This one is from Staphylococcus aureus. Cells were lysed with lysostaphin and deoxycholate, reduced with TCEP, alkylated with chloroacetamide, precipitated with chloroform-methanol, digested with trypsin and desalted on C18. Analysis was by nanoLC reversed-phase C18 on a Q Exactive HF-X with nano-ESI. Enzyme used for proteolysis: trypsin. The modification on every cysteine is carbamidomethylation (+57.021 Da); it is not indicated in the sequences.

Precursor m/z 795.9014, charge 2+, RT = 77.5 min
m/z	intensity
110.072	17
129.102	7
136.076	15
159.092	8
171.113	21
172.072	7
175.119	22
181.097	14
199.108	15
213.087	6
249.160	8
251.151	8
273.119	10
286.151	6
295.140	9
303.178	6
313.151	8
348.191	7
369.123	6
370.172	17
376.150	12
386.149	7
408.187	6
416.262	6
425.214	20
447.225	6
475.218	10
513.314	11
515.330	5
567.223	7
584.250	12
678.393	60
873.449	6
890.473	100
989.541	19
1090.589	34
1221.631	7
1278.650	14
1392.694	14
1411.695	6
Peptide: PTNGMTVPDYVLQR (0.99)
Modified residues: none
Chemical formula: C69H111N19O22S
Monoisotopic mass: 1589.7872 Da
Precursor error: +0.7 ppm
Intensity explained: 79%
Interpreted peaks: 136.076 [Y immonium]; 171.113 [a2]; 172.072 [internal NG]; 175.119 [y1]; 181.097 [b2-H2O]; 199.108 [b2]; 213.087 [internal PD]; 273.119 [internal TNG]; 286.151 [y2-NH3]; 295.140 [b3-H2O]; 303.178 [y2]; 313.151 [b3]; 370.172 [b4]; 376.150 [internal PDY]; 416.262 [y3]; 475.218 [internal VPDY]; 515.330 [y4]; 584.250 [b6-H2O]; 678.393 [y5]; 873.449 [y7-NH3]; 890.473 [y7]; 989.541 [y8]; 1090.589 [y9]; 1221.631 [y10]; 1278.650 [y11]; 1392.694 [y12]